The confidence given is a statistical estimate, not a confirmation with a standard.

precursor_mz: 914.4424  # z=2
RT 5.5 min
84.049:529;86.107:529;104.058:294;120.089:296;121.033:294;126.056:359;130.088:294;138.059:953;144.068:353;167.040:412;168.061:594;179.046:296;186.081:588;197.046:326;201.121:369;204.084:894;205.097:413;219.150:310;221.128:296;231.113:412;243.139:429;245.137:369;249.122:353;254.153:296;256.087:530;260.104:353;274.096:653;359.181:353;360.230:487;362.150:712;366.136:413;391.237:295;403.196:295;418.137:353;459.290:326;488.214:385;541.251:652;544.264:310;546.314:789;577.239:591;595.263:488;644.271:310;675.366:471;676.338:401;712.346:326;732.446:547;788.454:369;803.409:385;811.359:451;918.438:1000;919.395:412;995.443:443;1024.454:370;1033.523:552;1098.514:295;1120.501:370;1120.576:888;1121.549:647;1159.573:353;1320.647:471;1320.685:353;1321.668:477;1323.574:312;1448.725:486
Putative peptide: FTMQSISNMLESVNVK [99%]
Modifications: none
Elemental formula: C78H130N20O26S2
Monoisotopic mass: 1826.8907 Da
Error: -11.2 ppm
Cleavages seen: 11 of 15
Protein match: Flagellar P-ring protein (flgI, O25028)
Organism: Helicobacter pylori
Measured neutral mass: 1826.870 Da
Order taken from the database: F1-T2, N8-M9, N14-K16
Annotated peaks: 360.230 = y3, 459.290 = y4, 546.314 = y5, 675.366 = y6, 788.454 = y7, 1033.523 = y9, 1120.576 = y10, 1320.685 = y12, 1448.725 = y13, 249.122 = b2, 595.263 = b5, 130.088 = y1-NH3, 231.113 = b2-H2O, 362.150 = b3-H2O, 577.239 = b5-H2O, 221.128 = a2, 488.214 = NMLE internal

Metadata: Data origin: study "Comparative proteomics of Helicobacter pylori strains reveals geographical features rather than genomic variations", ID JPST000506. The proteins had been digested by trypsin.